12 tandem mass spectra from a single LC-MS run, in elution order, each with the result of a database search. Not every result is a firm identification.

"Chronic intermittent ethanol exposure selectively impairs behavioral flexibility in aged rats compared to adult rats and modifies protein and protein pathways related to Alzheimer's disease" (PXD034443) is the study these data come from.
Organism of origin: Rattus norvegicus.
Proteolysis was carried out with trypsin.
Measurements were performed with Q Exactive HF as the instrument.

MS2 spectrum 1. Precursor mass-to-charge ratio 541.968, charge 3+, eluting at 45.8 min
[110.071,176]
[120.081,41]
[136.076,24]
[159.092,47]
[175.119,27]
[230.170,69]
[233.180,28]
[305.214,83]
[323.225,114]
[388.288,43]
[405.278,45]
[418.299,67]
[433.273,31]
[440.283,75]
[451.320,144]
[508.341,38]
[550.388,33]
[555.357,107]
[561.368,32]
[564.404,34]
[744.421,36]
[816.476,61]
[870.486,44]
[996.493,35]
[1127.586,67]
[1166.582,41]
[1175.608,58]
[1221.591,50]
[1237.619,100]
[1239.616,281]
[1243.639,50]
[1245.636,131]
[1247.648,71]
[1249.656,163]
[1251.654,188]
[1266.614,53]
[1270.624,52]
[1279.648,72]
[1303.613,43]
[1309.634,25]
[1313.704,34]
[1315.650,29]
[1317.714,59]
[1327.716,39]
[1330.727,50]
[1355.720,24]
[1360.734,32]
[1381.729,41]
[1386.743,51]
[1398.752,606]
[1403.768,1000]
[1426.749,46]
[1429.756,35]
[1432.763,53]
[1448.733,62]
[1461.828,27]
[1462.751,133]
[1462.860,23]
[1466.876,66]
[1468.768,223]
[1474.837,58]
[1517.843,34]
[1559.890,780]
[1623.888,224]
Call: unassigned
Neutral mass: 1622.882 Da

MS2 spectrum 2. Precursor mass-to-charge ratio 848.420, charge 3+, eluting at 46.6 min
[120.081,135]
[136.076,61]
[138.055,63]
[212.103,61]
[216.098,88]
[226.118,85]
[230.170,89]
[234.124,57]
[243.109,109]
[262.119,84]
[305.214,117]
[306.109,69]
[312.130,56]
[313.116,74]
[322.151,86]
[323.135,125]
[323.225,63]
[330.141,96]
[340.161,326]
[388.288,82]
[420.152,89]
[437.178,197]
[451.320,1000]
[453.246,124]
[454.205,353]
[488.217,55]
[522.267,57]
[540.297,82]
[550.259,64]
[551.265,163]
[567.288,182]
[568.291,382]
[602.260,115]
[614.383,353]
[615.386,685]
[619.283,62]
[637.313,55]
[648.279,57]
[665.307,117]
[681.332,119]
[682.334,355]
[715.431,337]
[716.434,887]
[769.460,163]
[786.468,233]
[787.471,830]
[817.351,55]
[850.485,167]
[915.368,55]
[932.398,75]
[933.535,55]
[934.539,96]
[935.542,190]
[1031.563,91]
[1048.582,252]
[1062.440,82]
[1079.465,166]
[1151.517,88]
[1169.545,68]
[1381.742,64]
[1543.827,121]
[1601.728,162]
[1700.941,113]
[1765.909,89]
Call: NPQNINPSSSQNSQNFATYK[TMTpro]
Confidence: 99%
Chemical formula: C102[13C]7H168N30[15N]2O38
Share of listed intensity explained: 37%
Protein's organism: Rattus norvegicus
Neutral mass: 2542.238 Da
What each peak is:
451.320: y1
614.383: y2
715.431: y3
786.468: y4
933.535: y5
212.103: b2
340.161: b3
454.205: b4
567.288: b5
681.332: b6
322.151: b3-H2O
323.135: b3-NH3
437.178: b4-NH3
550.259: b5-NH3
312.130: internal-SQN-H2O
330.141: internal-SQN
453.246: internal-PQNI
120.081: immonium F
136.076: immonium Y
305.214: tag ion

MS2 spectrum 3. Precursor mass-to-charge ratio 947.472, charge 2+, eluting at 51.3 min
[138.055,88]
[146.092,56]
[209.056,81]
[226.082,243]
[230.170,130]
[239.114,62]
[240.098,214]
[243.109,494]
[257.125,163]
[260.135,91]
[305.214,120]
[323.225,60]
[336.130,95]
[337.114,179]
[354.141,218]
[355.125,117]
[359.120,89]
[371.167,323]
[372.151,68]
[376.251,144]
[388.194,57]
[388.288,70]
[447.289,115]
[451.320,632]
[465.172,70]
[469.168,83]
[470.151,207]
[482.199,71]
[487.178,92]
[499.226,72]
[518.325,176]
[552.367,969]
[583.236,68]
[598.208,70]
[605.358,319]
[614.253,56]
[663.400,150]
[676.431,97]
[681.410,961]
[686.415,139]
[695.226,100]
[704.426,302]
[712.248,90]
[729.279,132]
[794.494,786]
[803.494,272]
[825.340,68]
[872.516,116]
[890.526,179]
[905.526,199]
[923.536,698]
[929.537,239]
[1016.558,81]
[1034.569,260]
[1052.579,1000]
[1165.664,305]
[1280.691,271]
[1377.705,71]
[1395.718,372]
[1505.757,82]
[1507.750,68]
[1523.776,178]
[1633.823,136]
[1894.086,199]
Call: NQQQDDIEELETK[TMTpro]
Confidence: 99%
Chemical formula: C72[13C]7H129N19[15N]2O32
Share of listed intensity explained: 68%
Neutral mass: 1892.929 Da
What each peak is:
451.320: y1
552.367: y2
681.410: y3
794.494: y4
923.536: y5
1052.579: y6
1165.664: y7
1280.691: y8
1395.718: y9
1523.776: y10
243.109: b2
371.167: b3
499.226: b4
614.253: b5
729.279: b6
663.400: y3-H2O
905.526: y5-H2O
1034.569: y6-H2O
1377.705: y9-H2O
1505.757: y10-H2O
1633.823: y11-H2O
226.082: b2-NH3
354.141: b3-NH3
482.199: b4-NH3
712.248: b6-NH3
825.340: b7-NH3
257.125: internal-QQ
359.120: internal-QDD
372.151: internal-QQD
487.178: internal-QQDD
305.214: tag ion

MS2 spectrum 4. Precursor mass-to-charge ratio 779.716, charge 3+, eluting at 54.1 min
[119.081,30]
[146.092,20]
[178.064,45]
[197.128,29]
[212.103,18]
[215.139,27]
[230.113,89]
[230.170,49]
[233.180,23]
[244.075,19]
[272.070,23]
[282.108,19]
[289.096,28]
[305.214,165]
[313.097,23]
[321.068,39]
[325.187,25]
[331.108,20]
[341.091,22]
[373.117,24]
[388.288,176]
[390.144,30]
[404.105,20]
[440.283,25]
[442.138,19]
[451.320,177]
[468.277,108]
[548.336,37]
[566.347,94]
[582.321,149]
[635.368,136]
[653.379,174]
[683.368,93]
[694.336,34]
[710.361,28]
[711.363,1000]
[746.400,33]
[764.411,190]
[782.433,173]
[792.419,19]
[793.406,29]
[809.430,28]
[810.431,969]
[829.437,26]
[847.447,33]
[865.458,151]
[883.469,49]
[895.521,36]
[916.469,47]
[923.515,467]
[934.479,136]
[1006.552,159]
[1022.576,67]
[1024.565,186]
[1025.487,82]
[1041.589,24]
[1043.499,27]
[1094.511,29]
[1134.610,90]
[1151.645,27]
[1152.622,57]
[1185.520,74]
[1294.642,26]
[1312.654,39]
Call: [TMTpro]-YNEVLTQC[Carbamidomethyl]C[Carbamidomethyl]TE[Dehydrated]SDK[TMTpro]
Confidence: 50%
Other contenders: [TMTpro]-YNEVLTQC[Carbamidomethyl]C[Carbamidomethyl]TES[Dehydrated]DK[TMTpro] 25%; [TMTpro]-YNEVLTQC[Carbamidomethyl]C[Carbamidomethyl]T[Dehydrated]ESDK[TMTpro] 10%
These differ only in where the modification sits.
Protein's organism: Rattus norvegicus
Neutral mass: 2336.126 Da
What each peak is for the first candidate:
451.320: y1
566.347: y2
653.379: y3
764.411: y4
865.458: y5
1025.487: y6
1185.520: y7
468.277: b1
582.321: b2
711.363: b3
810.431: b4
923.515: b5
1024.565: b6
1152.622: b7
1312.654: b8
548.336: y2-H2O
635.368: y3-H2O
746.400: y4-H2O
847.447: y5-H2O
694.336: b3-NH3
792.419: b4-H2O
793.406: b4-NH3
1006.552: b6-H2O
1134.610: b7-H2O
1294.642: b8-H2O
440.283: a1
683.368: a3
782.433: a4
895.521: a5
197.128: internal-LT-H2O
212.103: internal-TQ-H2O
215.139: internal-LT
230.113: internal-TQ
289.096: internal-QC[Carbamidomethyl]
321.068: internal-C[Carbamidomethyl]C[Carbamidomethyl]
373.117: internal-C[Carbamidomethyl]TE[Dehydrated]
390.144: internal-TQC[Carbamidomethyl]
305.214: tag ion

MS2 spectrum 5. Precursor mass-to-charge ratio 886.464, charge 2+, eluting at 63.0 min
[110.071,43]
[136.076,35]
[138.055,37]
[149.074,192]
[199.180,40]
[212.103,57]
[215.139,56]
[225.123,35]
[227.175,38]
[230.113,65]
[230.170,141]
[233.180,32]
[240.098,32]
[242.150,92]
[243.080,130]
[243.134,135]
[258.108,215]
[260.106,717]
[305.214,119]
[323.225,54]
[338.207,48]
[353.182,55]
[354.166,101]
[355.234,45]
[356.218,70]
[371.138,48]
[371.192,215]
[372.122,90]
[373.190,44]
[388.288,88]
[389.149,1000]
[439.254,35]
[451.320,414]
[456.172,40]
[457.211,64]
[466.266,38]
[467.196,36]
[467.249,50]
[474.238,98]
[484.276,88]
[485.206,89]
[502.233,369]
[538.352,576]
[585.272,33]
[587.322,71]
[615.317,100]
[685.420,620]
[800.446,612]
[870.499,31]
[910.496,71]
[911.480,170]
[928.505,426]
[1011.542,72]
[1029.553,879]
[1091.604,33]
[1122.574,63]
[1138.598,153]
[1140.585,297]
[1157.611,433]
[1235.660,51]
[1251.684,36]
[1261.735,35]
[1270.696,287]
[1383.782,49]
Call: MQELLQTQDFSK[TMTpro]
Confidence: 99%
Chemical formula: C71[13C]7H127N17[15N]2O25S
Share of listed intensity explained: 86%
Protein's organism: Rattus norvegicus
Neutral mass: 1770.913 Da
What each peak is:
451.320: y1
538.352: y2
685.420: y3
800.446: y4
928.505: y5
1029.553: y6
1157.611: y7
1270.696: y8
1383.782: y9
260.106: b2
389.149: b3
502.233: b4
615.317: b5
910.496: y5-H2O
911.480: y5-NH3
1011.542: y6-H2O
1140.585: y7-NH3
243.080: b2-NH3
371.138: b3-H2O
372.122: b3-NH3
485.206: b4-NH3
474.238: a4
587.322: a5
199.180: internal-LL-CO
212.103: internal-QT-H2O
215.139: internal-EL-CO
225.123: internal-EL-H2O
227.175: internal-LL
230.113: internal-QT
240.098: internal-QE-H2O
242.150: internal-LQ
243.134: internal-EL
258.108: internal-QE
338.207: internal-ELL-H2O
353.182: internal-QEL-H2O
355.234: internal-LLQ
356.218: internal-ELL
371.192: internal-QEL
484.276: internal-QELL
305.214: tag ion

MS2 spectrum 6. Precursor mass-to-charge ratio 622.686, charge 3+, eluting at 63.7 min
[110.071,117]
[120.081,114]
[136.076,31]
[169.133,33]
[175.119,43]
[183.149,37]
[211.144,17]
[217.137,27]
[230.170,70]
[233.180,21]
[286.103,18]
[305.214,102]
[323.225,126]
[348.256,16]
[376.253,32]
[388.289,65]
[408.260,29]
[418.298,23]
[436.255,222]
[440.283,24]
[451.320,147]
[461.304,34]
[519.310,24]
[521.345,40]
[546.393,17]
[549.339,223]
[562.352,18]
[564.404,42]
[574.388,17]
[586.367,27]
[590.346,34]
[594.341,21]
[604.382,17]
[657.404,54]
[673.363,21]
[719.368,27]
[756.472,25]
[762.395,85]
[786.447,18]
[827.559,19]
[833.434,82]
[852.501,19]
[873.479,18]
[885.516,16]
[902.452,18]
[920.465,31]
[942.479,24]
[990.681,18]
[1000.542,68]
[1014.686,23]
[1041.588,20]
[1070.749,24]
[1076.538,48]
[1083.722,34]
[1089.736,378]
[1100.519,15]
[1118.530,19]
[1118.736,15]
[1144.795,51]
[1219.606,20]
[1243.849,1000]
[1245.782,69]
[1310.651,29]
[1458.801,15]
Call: [TMTpro]-DVAGDASES[Dehydrated]ALLK[TMTpro]
Confidence: 25%
Other contenders: [TMTpro]-DVAGDASE[Dehydrated]SALLK[TMTpro] 15%; other 60%
These differ only in where the modification sits.
Neutral mass: 1865.036 Da
What each peak is for the first candidate:
451.320: y1
564.404: y2
519.310: b2
590.346: b3
762.395: b5
833.434: b6
920.465: b7
1118.530: b9
546.393: y2-H2O
902.452: b7-H2O
1100.519: b9-H2O
562.352: a3
305.214: tag ion

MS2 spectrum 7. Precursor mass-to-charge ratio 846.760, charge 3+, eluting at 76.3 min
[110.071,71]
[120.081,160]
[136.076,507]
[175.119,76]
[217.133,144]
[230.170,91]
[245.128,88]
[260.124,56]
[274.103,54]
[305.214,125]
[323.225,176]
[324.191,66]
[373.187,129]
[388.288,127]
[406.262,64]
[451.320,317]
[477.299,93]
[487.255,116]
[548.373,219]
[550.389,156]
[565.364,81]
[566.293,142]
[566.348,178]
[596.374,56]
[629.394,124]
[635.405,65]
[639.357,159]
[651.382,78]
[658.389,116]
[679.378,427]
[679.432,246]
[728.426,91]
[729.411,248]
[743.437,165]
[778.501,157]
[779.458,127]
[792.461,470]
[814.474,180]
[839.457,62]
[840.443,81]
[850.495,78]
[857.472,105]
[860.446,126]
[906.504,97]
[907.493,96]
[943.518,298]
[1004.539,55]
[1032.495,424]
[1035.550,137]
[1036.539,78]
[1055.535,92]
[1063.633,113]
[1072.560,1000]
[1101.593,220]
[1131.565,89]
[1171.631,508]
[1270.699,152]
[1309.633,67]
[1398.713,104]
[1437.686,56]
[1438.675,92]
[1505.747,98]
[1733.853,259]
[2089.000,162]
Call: [TMTpro]-TC[Carbamidomethyl]LLNETGDEPFQYK[TMTpro]N[Deamidated]
Confidence: 98%
Chemical formula: C99[13C]14H174N22[15N]4O37S
Share of listed intensity explained: 32%
Protein's organism: Rattus norvegicus
Neutral mass: 2537.258 Da
What each peak is:
566.348: y2
729.411: y3
857.472: y4
1004.539: y5
1101.593: y6
406.262: b1
566.293: b2
679.378: b3
792.461: b4
906.504: b5
1035.550: b6
1437.686: b10
839.457: y4-H2O
840.443: y4-NH3
651.382: a3
274.103: internal-TGD
373.187: internal-PFQ
120.081: immonium F
136.076: immonium Y
305.214: tag ion

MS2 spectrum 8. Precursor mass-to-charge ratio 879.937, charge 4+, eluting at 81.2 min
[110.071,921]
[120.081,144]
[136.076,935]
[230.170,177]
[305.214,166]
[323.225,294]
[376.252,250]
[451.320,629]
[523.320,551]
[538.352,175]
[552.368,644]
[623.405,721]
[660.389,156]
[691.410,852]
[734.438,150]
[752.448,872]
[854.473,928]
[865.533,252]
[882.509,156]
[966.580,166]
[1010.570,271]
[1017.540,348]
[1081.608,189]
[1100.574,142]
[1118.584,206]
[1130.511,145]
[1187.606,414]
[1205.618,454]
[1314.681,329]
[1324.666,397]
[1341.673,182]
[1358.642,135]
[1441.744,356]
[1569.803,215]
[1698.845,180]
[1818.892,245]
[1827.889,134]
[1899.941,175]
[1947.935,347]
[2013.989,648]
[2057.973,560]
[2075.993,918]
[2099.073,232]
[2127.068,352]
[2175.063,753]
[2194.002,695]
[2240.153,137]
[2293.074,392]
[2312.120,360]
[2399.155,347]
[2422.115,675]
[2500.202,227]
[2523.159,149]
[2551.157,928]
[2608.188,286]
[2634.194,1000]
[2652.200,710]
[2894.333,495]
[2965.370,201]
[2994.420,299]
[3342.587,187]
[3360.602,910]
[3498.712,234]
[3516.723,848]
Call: [TMTpro]-AFPAYYTSHVQEEQSEVEETIEATK[TMTpro] + a sodium ion in place of a proton (+21.982 Da) (site open)
Confidence: 90%
Protein's organism: Rattus norvegicus
Neutral mass: 3515.719 Da
What each peak is:
451.320: y1
552.368: y2
623.405: y3
752.448: y4
865.533: y5
966.580: y6
1818.892: y13
1947.935: y14
2075.993: y15
2175.063: y16
2312.120: y17
2399.155: y18
2500.202: y19
2994.420: y23
376.252: b1
523.320: b2
691.410: b4
854.473: b5
1017.540: b6
1118.584: b7
1205.618: b8
1441.744: b10
1569.803: b11
1698.845: b12
2194.002: b16
2293.074: b17
2422.115: b18
2551.157: b19
2652.200: b20
2894.333: b22
2965.370: b23
734.438: y4-H2O
2057.973: y15-H2O
1100.574: b7-H2O
1187.606: b8-H2O
1324.666: b9-H2O
2634.194: b20-H2O
2523.159: a19
3516.723: p
110.071: immonium H
120.081: immonium F
136.076: immonium Y
305.214: tag ion

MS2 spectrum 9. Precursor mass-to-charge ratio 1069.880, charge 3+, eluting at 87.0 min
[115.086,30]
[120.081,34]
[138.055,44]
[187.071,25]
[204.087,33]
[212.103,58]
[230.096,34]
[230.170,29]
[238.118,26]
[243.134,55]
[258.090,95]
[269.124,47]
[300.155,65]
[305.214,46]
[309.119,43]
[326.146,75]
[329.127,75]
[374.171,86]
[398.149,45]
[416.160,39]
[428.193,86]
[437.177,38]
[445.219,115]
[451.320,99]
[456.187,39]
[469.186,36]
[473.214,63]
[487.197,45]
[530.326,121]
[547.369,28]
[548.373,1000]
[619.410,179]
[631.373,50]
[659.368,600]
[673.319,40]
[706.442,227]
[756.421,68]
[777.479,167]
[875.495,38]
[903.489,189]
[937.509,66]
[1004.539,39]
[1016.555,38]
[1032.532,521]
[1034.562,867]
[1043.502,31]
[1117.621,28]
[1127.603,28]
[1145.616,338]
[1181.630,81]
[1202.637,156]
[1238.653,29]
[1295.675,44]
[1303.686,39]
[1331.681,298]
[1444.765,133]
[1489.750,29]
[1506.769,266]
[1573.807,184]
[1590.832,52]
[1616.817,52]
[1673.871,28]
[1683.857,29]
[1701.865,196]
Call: [TMTpro]-PQEPFELGELEQPNGGFPC[Carbamidomethyl]ASAPK[TMTpro]
Confidence: 99%
Chemical formula: C131[13C]14H221N31[15N]4O44S
Share of listed intensity explained: 91%
Protein's organism: Rattus norvegicus
Neutral mass: 3206.618 Da
What each peak is:
451.320: y1
548.373: y2
619.410: y3
706.442: y4
777.479: y5
937.509: y6
1034.562: y7
1181.630: y8
1238.653: y9
1295.675: y10
1506.769: y12
530.326: b2
659.368: b3
756.421: b4
903.489: b5
1032.532: b6
1145.616: b7
1202.637: b8
1331.681: b9
1444.765: b10
1573.807: b11
1701.865: b12
1016.555: y7-H2O
1489.750: y12-NH3
1616.817: y13-H2O
1127.603: b7-H2O
1683.857: b12-H2O
631.373: a3
875.495: a5
1004.539: a6
1117.621: a7
1303.686: a9
1673.871: a12
187.071: internal-GE
212.103: internal-PN
230.096: internal-PC[Carbamidomethyl]-CO
243.134: internal-EL
258.090: internal-PC[Carbamidomethyl]
269.124: internal-PNG
300.155: internal-ELG
326.146: internal-PNGG
329.127: internal-PC[Carbamidomethyl]A
374.171: internal-EPF
416.160: internal-PC[Carbamidomethyl]AS
473.214: internal-PNGGF
487.197: internal-PC[Carbamidomethyl]ASA
673.319: internal-PFELGE
120.081: immonium F
305.214: tag ion

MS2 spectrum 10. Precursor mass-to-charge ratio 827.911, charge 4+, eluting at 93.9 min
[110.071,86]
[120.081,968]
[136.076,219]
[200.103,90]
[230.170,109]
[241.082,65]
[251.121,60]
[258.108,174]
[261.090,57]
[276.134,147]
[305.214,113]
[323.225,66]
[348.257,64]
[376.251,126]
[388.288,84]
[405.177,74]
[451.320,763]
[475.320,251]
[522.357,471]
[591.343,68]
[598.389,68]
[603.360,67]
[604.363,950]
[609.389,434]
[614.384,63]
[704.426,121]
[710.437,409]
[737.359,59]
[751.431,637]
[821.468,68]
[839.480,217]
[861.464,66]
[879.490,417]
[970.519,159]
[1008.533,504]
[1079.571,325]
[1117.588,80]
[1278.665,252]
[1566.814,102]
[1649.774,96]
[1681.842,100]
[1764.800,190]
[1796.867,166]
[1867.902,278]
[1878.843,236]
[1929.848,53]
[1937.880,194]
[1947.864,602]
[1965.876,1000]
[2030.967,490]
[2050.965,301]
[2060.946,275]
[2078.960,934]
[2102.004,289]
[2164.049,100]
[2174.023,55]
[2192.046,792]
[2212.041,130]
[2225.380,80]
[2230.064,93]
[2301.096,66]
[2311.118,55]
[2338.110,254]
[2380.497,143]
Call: [TMTpro]-AVEFQEAQAYADDNSLLFMETSAK[TMTpro] with a sodium ion in place of a proton (+21.982 Da); the site is not settled
Confidence: 90%
Neutral mass: 3307.615 Da
What each peak is:
451.320: y1
522.357: y2
609.389: y3
710.437: y4
839.480: y5
970.519: y6
1117.588: y7
1796.867: y13
1867.902: y14
2030.967: y15
2102.004: y16
2230.064: y17
2301.096: y18
376.251: b1
475.320: b2
604.363: b3
751.431: b4
879.490: b5
1008.533: b6
1079.571: b7
1278.665: b9
1649.774: b12
1764.800: b13
1878.843: b14
1965.876: b15
2078.960: b16
2192.046: b17
821.468: y5-H2O
2212.041: y17-H2O
1947.864: b15-H2O
2060.946: b16-H2O
2174.023: b17-H2O
348.257: a1
1937.880: a15
2050.965: a16
2164.049: a17
200.103: internal-AQ
258.108: internal-QE
261.090: internal-ME
276.134: internal-FQ
405.177: internal-EFQ
120.081: immonium F
136.076: immonium Y
305.214: tag ion

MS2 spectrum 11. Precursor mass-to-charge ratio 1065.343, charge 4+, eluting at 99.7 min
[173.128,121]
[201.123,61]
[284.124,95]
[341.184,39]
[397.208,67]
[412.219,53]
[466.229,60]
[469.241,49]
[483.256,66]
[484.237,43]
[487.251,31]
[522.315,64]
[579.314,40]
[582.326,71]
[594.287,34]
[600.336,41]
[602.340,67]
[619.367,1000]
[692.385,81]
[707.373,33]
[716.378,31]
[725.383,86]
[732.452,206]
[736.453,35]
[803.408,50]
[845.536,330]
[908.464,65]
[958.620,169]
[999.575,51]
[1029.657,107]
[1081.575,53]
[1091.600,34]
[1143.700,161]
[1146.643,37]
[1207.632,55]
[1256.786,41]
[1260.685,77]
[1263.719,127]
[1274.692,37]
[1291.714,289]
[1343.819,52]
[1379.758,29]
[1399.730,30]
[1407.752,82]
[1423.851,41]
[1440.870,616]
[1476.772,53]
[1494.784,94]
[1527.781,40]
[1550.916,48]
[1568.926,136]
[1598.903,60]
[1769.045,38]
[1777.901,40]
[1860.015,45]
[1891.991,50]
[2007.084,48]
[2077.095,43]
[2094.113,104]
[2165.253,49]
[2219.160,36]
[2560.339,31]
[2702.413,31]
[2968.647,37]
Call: SLGTQLPNNRPLPPLFNFSPGELSIQPSLNAILIPPHLR
Confidence: 99%
Chemical formula: C196H313N53O53
Share of listed intensity explained: 80%
Protein's organism: Rattus norvegicus
Neutral mass: 4257.343 Da
What each peak is:
522.315: y4
619.367: y5
732.452: y6
845.536: y7
958.620: y8
1029.657: y9
1143.700: y10
1256.786: y11
1343.819: y12
1440.870: y13
1568.926: y14
1769.045: y16
2165.253: y20
201.123: b2
487.251: b5
600.336: b6
1081.575: b10
1291.714: b12
1598.903: b15
1860.015: b17
2007.084: b18
2094.113: b19
602.340: y5-NH3
1423.851: y13-NH3
1550.916: y14-H2O
341.184: b4-H2O
469.241: b5-H2O
582.326: b6-H2O
1274.692: b12-NH3
2077.095: b19-NH3
2560.339: b24-NH3
173.128: a2
1263.719: a12
284.124: internal-PGE
397.208: internal-PGEL
412.219: internal-PSLN
483.256: internal-PSLNA
484.237: internal-PGELS
692.385: internal-PNNRPL
716.378: internal-PPLFNF

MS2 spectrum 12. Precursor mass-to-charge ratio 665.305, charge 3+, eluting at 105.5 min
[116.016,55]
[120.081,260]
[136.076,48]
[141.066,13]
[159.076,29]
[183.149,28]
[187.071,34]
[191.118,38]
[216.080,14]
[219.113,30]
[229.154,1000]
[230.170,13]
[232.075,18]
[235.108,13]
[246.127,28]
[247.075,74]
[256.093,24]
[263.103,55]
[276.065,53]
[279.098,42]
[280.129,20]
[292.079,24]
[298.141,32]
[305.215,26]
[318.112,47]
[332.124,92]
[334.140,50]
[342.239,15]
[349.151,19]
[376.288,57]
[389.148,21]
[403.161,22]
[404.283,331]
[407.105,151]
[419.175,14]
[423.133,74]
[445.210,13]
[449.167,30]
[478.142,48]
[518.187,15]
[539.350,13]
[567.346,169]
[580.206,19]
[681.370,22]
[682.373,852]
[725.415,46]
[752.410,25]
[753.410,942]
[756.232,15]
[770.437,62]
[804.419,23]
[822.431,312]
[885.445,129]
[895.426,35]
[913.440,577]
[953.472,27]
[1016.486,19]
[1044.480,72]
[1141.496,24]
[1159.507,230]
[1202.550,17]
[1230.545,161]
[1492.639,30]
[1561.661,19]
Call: [TMTpro]-VYDAC[Carbamidomethyl]MDAFDC[Carbamidomethyl]LPL
Confidence: 99%
Chemical formula: C81[13C]7H133N17[15N]2O27S3
Share of listed intensity explained: 86%
Protein's organism: Rattus norvegicus
Neutral mass: 1992.893 Da
What each peak is:
229.154: y2
342.239: y3
404.283: b1
567.346: b2
682.373: b3
753.410: b4
913.440: b5
1044.480: b6
1159.507: b7
1230.545: b8
1492.639: b10
895.426: b5-H2O
1141.496: b7-H2O
376.288: a1
539.350: a2
725.415: a4
885.445: a5
1016.486: a6
1202.550: a8
159.076: internal-DA-CO
187.071: internal-DA
191.118: internal-AF-CO
219.113: internal-AF
232.075: internal-AC[Carbamidomethyl]
235.108: internal-FD-CO
247.075: internal-MD
263.103: internal-FD
276.065: internal-DC[Carbamidomethyl]
279.098: internal-YD
292.079: internal-C[Carbamidomethyl]M
318.112: internal-MDA
334.140: internal-DAF
389.148: internal-DC[Carbamidomethyl]L
407.105: internal-C[Carbamidomethyl]MD
423.133: internal-FDC[Carbamidomethyl]
449.167: internal-DAFD
478.142: internal-DAC[Carbamidomethyl]M
120.081: immonium F
136.076: immonium Y
305.215: tag ion